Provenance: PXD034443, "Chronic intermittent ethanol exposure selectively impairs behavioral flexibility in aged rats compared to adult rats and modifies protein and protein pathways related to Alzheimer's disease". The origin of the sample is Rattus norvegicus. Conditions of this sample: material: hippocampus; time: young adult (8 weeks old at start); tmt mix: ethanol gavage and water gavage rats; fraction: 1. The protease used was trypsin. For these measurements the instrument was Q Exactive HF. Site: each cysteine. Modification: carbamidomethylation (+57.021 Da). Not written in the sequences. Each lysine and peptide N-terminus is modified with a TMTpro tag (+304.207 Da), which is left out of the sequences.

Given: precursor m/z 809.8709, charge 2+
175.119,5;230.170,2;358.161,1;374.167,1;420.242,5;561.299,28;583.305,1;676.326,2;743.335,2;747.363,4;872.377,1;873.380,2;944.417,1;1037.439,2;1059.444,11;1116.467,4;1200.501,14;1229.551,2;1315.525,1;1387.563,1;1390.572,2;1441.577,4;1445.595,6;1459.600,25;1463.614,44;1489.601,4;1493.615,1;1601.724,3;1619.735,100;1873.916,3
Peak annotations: 175.119 y1 +R, 561.299 y5, 676.326 y6 +D, 747.363 y7 +A, 420.242 b1 +D, 583.305 b2 +Y, 743.335 b3 +C, 872.377 b4 +E, 374.167 y3-NH3
Possible identities:
1. DYCEADGLSER - 99%
Modified residues: only the fixed ones
Formula: C60[13C]7H104N16[15N]2O26S
Calculated monoisotopic mass: 1617.7265 Da
Bond coverage: 7 of 10
Organism: Rattus norvegicus